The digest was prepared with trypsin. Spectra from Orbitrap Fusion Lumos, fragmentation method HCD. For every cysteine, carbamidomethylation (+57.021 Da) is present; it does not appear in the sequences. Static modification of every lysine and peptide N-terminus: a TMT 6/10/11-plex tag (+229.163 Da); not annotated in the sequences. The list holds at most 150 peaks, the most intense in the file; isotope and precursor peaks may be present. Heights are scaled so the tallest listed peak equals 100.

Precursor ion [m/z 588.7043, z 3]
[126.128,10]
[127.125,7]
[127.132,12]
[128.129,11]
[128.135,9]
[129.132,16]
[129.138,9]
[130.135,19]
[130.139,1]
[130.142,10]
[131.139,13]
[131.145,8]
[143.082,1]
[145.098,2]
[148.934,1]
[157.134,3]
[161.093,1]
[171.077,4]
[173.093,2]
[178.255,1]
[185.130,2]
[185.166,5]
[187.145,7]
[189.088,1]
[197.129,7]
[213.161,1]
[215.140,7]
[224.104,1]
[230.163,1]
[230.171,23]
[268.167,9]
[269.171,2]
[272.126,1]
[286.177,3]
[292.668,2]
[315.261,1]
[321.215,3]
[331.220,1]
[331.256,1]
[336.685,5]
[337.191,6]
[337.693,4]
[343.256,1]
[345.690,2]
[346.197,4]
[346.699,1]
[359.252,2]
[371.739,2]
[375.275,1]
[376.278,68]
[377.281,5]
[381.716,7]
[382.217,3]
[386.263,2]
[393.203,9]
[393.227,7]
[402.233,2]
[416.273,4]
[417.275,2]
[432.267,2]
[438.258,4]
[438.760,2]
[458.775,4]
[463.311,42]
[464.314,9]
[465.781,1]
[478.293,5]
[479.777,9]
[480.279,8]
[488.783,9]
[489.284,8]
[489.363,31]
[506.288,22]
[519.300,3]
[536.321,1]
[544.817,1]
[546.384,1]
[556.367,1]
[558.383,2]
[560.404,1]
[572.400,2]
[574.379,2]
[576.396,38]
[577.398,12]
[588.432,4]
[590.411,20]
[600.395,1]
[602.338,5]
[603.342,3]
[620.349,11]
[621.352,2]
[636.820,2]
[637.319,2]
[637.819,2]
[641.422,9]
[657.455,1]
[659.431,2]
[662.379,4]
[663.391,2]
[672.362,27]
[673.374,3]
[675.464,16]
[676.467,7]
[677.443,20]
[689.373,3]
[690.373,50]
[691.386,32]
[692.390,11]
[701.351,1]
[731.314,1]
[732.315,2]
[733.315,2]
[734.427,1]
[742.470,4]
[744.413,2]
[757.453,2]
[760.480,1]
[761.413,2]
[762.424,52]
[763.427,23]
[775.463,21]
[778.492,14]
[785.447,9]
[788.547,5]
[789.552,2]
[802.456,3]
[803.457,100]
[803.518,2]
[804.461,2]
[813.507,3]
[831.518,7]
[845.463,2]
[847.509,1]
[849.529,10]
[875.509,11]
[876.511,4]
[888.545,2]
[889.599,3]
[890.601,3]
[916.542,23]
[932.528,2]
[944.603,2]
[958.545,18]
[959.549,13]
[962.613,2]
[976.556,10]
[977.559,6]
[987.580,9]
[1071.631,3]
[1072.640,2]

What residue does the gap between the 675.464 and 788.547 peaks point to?
Gap 113.083: leucine or isoleucine (L/I), residue mass 113.084.

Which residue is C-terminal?
Lysine, i.e. K.

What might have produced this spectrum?
TTSTAAITLVLSK
Probability: 99%

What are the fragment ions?
126.128: tag reporter
127.125: tag reporter
127.132: tag reporter
128.129: tag reporter
128.135: tag reporter
129.132: tag reporter
129.138: tag reporter
130.135: tag reporter
130.139: tag reporter
130.142: tag reporter
131.139: tag reporter
131.145: tag reporter
230.171: cleaved tag
268.167: int AIT-H2O
269.171: int AIT-H2O+i
286.177: int AIT
331.220: b_1
359.252: y_1-NH3
376.278: y_1
377.281: y_1+i
386.263: y_5-NH3^2
432.267: b_2
463.311: y_2
464.314: y_2+i
519.300: b_3
558.383: y_3-H2O
576.396: y_3
577.398: y_3+i
602.338: b_4-H2O
603.342: b_4-H2O+i
620.349: b_4
621.352: b_4+i
657.455: y_4-H2O
663.391: a_5
673.374: b_5-H2O
675.464: y_4
676.467: y_4+i
691.386: b_5
692.390: b_5+i
734.427: a_6
744.413: b_6-H2O
762.424: b_6
763.427: b_6+i
788.547: y_5
789.552: y_5+i
847.509: a_7
875.509: b_7
876.511: b_7+i
889.599: y_6
890.601: y_6+i
958.545: b_8-H2O
959.549: b_8-H2O+i
976.556: b_8
977.559: b_8+i
1071.631: b_9-H2O
1072.640: b_9-H2O+i

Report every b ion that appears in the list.
b1, b2, b3, b4, b5, b6, b7 and b8.

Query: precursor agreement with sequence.
That is an error of +5.7 ppm, since the calculated m/z is 588.7009.